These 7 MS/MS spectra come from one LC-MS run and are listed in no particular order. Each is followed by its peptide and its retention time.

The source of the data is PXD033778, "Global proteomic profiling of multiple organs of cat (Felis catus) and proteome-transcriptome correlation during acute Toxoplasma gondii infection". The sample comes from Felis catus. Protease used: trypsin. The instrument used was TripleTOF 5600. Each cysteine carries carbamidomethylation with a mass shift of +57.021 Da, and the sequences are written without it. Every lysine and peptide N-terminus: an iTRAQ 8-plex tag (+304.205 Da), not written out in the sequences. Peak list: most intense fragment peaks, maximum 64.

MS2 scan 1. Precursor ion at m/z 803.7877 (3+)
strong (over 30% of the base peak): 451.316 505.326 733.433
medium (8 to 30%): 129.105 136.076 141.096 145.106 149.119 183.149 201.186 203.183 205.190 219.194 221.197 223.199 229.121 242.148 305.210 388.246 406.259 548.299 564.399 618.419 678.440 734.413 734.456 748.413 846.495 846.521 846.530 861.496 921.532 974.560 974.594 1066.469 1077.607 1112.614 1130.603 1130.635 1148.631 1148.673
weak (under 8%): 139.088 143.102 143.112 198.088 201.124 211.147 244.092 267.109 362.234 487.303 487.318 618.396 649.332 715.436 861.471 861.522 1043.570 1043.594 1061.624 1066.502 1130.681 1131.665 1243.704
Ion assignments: 451.316 y1, 564.399 y2, 678.440 y3, 921.532 y5, 1077.607 y7, 1148.673 y8, 406.259 b1, 505.326 b2, 618.419 b3, 733.433 b4, 846.521 b5, 974.594 b6, 1061.624 b7, 1148.631 b8, 487.318 b2-H2O, 715.436 b4-H2O, 1043.594 b7-H2O, 1130.635 b8-H2O, 1243.704 b9-H2O, 201.124 int(SI), 242.148 int(LQ), 244.092 int(NE), 305.210 tag ion
Leading candidate: TVLDLQSSIAGVNENLK
Confidence: high, 90%
Elution time: 41.5 minutes

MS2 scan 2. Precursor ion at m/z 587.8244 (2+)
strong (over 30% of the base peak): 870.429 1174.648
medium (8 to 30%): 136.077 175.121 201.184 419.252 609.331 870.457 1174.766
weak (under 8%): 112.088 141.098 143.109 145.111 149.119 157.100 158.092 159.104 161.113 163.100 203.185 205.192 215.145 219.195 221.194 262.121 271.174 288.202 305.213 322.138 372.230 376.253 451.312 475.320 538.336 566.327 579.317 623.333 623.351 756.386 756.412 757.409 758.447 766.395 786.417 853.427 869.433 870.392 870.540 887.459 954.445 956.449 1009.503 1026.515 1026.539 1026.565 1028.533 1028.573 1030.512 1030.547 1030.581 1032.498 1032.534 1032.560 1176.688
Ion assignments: 175.121 y1, 288.202 y2, 609.331 y5, 756.412 y6, 419.252 b1, 566.327 b2, 623.351 b3, 786.417 b4, 887.459 b5, 158.092 y1-NH3, 271.174 y2-NH3, 372.230 y3-NH3, 869.433 b5-H2O, 870.429 b5-NH3, 538.336 a2, 579.317 precursor-NH3^2+, 112.088 Imm-R-NH3, 136.077 Imm-Y, 305.213 tag ion
Leading candidate: NFGYTLR
Confidence: very high, 99%
Elution time: 26.7 minutes

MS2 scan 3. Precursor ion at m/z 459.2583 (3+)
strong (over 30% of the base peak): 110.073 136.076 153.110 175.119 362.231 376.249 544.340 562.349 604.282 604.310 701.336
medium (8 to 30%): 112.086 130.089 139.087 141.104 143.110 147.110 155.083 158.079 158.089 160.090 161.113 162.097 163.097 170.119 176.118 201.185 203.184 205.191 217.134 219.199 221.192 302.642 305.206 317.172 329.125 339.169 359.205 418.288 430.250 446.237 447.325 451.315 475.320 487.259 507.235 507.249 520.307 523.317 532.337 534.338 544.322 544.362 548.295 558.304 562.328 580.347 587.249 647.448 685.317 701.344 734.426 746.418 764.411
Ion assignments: 175.119 y1, 507.235 y4, 604.282 y5, 302.642 y5^2+, 701.336 y6, 362.231 b1, 475.320 b2, 562.349 b3, 587.249 y5-NH3, 544.340 b3-H2O, 447.325 a2, 329.125 int(PAC), 112.086 Imm-R-NH3
Leading candidate: GLSLPPACTR
Confidence: very high, 99%
Elution time: 25.7 minutes

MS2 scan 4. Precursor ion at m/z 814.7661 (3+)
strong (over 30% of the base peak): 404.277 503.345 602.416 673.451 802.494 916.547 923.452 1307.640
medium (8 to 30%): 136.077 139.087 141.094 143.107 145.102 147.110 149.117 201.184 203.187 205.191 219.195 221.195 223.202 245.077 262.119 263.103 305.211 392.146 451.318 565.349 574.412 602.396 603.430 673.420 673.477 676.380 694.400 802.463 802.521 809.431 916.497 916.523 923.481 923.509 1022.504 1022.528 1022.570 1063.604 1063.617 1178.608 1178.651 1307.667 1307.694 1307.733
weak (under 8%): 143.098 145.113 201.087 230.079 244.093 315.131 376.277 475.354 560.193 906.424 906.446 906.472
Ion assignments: 451.318 y1, 694.400 y3, 809.431 y4, 923.481 y5, 1022.528 y6, 404.277 b1, 503.345 b2, 602.416 b3, 673.451 b4, 802.494 b5, 916.547 b6, 1063.604 b7, 1178.651 b8, 1307.667 b9, 906.446 y5-NH3, 475.354 a2, 574.412 a3, 201.087 int(AE), 244.093 int(EN), 245.077 int(DE), 262.119 int(NF), 263.103 int(FD), 315.131 int(AEN), 392.146 int(FDE), 305.211 tag ion
Leading candidate: VVVAENFDEIVNDENK
Confidence: very high, 99%
Elution time: 42.6 minutes

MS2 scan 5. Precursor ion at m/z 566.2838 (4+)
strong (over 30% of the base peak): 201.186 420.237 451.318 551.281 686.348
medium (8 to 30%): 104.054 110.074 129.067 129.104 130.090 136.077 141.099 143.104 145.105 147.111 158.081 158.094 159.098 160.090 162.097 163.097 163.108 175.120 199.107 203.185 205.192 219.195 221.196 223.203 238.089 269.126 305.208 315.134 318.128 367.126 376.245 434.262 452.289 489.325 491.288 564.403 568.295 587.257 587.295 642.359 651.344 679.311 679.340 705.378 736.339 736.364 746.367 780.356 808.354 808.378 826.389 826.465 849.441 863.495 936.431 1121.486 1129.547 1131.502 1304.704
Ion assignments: 451.318 y1, 564.403 y2, 420.237 b1, 551.281 b2, 679.340 b3, 808.378 b4, 936.431 b5, 651.344 a3, 318.128 int(SET), 104.054 Imm-M
Leading candidate: DMQEQGQSETEMLK
Confidence: very high, 99%
Elution time: 24.9 minutes

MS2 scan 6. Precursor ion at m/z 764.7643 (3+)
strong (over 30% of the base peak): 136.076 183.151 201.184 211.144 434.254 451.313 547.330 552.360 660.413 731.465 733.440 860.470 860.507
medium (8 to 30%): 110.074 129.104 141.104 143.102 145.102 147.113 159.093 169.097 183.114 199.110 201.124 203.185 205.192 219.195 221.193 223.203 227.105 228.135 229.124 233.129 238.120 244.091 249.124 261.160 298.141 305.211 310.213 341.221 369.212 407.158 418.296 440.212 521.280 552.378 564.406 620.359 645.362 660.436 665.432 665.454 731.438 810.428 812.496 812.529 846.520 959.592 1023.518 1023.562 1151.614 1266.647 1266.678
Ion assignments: 451.313 y1, 552.360 y2, 665.454 y3, 812.529 y4, 434.254 b1, 547.330 b2, 660.413 b3, 731.465 b4, 860.507 b5, 1023.562 b6, 1151.614 b7, 1266.647 b8, 407.158 int(YQD), 136.076 Imm-Y, 305.211 tag ion
Leading candidate: ELLAEYQDLTFLTK
Confidence: very high, 99%
Elution time: 50.4 minutes

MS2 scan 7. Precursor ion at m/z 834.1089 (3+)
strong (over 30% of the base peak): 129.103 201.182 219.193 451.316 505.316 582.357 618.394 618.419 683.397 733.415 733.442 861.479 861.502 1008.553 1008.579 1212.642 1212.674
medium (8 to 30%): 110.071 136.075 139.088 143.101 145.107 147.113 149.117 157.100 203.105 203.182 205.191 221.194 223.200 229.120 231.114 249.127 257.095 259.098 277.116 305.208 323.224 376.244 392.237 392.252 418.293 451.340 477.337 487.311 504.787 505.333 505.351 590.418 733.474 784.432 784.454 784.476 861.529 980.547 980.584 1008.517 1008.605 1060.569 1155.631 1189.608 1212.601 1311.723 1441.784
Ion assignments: 451.316 y1, 582.357 y2, 683.397 y3, 784.454 y4, 1060.569 y6, 1189.608 y7, 392.237 b1, 505.333 b2, 618.419 b3, 733.442 b4, 861.502 b5, 1008.579 b6, 1155.631 b7, 1212.642 b8, 1311.723 b9, 487.311 b2-H2O, 477.337 a2, 590.418 a3
Leading candidate: SLIDQFFGVEFETTMK
Confidence: very high, 99%
Elution time: 52.7 minutes